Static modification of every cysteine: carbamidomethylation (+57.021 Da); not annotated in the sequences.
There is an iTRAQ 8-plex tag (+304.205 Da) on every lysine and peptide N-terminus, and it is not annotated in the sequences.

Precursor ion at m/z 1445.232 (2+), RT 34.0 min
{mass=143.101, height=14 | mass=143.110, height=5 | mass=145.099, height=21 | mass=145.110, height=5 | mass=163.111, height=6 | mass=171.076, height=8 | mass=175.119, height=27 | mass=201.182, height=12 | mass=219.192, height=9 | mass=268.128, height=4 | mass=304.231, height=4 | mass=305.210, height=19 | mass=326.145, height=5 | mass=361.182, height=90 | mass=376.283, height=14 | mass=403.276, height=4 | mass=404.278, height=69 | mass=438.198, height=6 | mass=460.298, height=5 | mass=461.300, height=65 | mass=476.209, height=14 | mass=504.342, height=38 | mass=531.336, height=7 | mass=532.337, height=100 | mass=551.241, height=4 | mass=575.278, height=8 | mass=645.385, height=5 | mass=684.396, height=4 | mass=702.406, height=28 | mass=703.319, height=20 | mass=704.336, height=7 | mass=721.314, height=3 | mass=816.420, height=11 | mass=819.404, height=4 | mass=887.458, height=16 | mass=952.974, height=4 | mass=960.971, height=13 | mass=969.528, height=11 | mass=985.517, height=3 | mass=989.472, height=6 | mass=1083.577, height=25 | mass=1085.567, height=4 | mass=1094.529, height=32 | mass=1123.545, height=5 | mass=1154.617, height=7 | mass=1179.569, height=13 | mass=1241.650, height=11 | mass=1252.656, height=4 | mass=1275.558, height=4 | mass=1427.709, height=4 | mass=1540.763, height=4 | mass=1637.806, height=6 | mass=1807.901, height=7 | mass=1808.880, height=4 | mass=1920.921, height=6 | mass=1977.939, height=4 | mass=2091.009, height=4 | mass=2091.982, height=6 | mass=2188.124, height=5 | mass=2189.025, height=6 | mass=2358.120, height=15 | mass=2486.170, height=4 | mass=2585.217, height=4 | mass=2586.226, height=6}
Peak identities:
y1+ 175.119
y3+ 361.182
y4+ 476.209
y5+ 575.278
y7+ 816.420
y8+ 887.458
y10+ 1083.577
y11+ 1154.617
y12+ 1241.650
y14+ 1427.709
y15+ 1540.763
y16+ 1637.806
y16++ 819.404
y18+ 1807.901
y19+ 1920.921
y19++ 960.971
y20+ 1977.939
y20++ 989.472
y21+ 2091.009
y22++ 1094.529
y24+ 2358.120
y24++ 1179.569
y26+ 2486.170
b1+ 404.278
b2+ 461.300
b3+ 532.337
b4+ 645.385
b5+ 702.406
b8+ 969.528
b11+ 1252.656
b5-H2O+ 684.396
a1+ 376.283
a3+ 504.342
internal-P(ox)G 171.076
internal-P(ox)GP 268.128
internal-P(ox)GPP(ox)G 438.198
internal-P(ox)GPP(ox)GP(ox) 551.241
intact tag 305.210
Top candidate: VGAP(ox)GPP(ox)GP(ox)P(ox)GPP(ox)GESAPVAIQVDGER, 70%
Observed mass: 2888.449 Da

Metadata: Sample from Penaeus vannamei. Sample conditions: material: hepatopancreas; treatment: white spot syndrome virus infection; time: 12 h post infection. Enzyme: trypsin. Spectra were acquired on Q Exactive HF.